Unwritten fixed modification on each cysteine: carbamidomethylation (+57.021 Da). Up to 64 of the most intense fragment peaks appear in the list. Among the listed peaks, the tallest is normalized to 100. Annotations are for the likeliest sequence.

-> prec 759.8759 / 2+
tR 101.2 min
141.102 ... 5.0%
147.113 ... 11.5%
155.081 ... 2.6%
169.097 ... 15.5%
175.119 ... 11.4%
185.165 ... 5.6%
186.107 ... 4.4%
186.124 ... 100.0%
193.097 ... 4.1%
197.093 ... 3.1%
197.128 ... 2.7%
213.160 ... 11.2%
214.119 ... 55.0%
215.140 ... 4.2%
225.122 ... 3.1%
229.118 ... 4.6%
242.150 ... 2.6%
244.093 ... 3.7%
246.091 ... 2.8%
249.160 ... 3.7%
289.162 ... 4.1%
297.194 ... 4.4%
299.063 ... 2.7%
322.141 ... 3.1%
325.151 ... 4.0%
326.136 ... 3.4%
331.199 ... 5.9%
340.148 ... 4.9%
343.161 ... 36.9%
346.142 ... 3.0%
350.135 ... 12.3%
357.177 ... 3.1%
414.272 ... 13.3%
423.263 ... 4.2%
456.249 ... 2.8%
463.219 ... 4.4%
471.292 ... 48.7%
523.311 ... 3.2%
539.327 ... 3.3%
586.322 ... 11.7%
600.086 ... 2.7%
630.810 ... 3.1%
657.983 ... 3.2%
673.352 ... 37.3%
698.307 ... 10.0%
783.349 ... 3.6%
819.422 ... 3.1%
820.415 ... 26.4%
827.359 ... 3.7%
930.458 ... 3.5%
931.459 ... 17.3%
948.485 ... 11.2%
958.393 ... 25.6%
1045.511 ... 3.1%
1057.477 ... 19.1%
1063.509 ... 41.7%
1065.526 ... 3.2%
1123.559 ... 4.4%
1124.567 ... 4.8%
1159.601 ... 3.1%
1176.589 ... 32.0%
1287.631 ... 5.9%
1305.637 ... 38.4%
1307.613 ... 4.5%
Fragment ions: 147.113 (y1); 414.272 (y4); 471.292 (y5); 586.322 (y6); 673.352 (y7); 820.415 (y8); 948.485 (y9); 1063.509 (y10); 1176.589 (y11); 1305.637 (y12); 214.119 (b2); 343.161 (b3); 456.249 (b4); 930.458 (y9-H2O); 931.459 (y9-NH3); 1287.631 (y12-H2O); 197.093 (b2-NH3); 325.151 (b3-H2O); 326.136 (b3-NH3); 186.124 (a2); 155.081 (int. GP); 229.118 (int. VE); 244.093 (int. DQ); 350.135 (int. FSD); 357.177 (int. LDQ)
Best hit: NVELDQFSDGPGIK (secure)
Modified residues: none
Chemical formula: C66H103N17O24
Calculated mass: 1517.7362 Da
Precursor mass error: +0.7 ppm
Intensity explained: 71%
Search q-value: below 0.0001
Species: Bdellovibrio bacteriovorus
Observed mass: 1517.737 Da
Residues whose order the peaks leave open: N1-V2, P11-I13

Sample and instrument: The sample: organism: Bdellovibrio bacteriovorus; material: cells; extract: whole cell extract; method: Q Exactive, HCD, 120 min gradient. Enzymatic digestion was performed using trypsin. Fragmentation was carried out by HCD.